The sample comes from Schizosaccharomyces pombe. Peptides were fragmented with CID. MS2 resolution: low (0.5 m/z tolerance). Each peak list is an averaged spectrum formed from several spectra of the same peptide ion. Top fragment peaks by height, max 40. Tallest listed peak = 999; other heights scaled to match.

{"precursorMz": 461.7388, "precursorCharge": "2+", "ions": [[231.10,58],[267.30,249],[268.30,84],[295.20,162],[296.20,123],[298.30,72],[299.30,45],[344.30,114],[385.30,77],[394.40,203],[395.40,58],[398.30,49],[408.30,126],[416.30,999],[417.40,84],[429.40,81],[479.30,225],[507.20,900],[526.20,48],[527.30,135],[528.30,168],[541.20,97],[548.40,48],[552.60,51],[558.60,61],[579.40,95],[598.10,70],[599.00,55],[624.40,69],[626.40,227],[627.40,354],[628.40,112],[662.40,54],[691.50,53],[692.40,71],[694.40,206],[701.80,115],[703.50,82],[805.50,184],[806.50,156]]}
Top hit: VMLYPSNV
How sure: high, 99%
Elemental formula: C42H67N9O12S
Calculated monoisotopic mass: 921.4630 Da
Protein's organism: Schizosaccharomyces pombe
Residues whose order the peaks leave open: V1-M2, P5-S6
Ion assignments: b2 at 231.10, b3 at 344.30, y4-H2O at 398.30, y4 at 416.30, y4 isotope at 417.40, b4 at 507.20, y5 at 579.40, b6 at 691.50, y6 at 692.40, b7 at 805.50